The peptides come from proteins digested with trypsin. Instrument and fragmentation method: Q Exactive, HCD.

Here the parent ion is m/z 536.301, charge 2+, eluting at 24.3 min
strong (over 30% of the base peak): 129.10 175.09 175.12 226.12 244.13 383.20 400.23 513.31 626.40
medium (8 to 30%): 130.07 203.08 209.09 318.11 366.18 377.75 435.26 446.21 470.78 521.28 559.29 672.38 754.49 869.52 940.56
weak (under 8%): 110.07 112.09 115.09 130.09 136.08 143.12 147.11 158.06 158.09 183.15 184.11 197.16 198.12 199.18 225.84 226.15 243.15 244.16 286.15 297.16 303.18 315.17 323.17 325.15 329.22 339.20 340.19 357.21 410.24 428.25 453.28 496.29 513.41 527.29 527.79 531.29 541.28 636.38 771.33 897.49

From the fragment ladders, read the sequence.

The precursor at m/z 536.301, charge 2+, has a neutral mass of 1070.587 Da.

The y series goes from the C-terminus, and its starting value is water plus a proton (19.018):
y1 175.12: +156.10 = R
y2 303.18: +128.06 = Q
y3 400.23: +97.05 = P
y4 513.31: +113.08 = L/I
y5 626.40: +113.09 = L/I
y6 754.49: +128.09 = K
y7 869.52: +115.03 = D
y8 940.56: +71.04 = A
Taking the last y ion from MH+ leaves 131.03 = M

The b ions, taken from the N-terminus, build up from a proton (1.007):
b2 203.08: +202.07 = a gap that may be A + M, or D + S (this step gives no order)
b3 318.11: +115.03 = D
b4 446.21: +128.10 = K
b5 559.29: +113.08 = L/I
b6 672.38: +113.09 = L/I
b8 897.49: +225.11 = a gap that may be P + Q (this step gives no order)
What remains between the final b ion and the whole peptide (MH+, less water)? 156.09 = R

The match is the peptide MADKILPQR. Its calculated mass is 1070.591 Da. Caveat: nothing in these steps tells L from I.

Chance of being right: 0.99
Assignments: R-NH3 immonium (112.09), y1-NH3 (158.09), a2 (175.09), y1 (175.12), int(PQ-CO) (198.12), b2 (203.08), int(PQ) (226.12), int(DK) (244.13), y2-NH3 (286.15), y2 (303.18), int(ADK) (315.17), b3 (318.11), int(LPQ) (339.20), int(DKI) (357.21), y6++ (377.75), y3-NH3 (383.20), y3 (400.23), int(ADKI) (428.25), y7++ (435.26), b4 (446.21), y8++ (470.78), y4-NH3 (496.29), y4 (513.31), p-H2O++ (527.29), p-NH3++ (527.79), a5 (531.29), b5-H2O (541.28), b5 (559.29), y5 (626.40), b6 (672.38), y6 (754.49), y7 (869.52), b8 (897.49), y8 (940.56)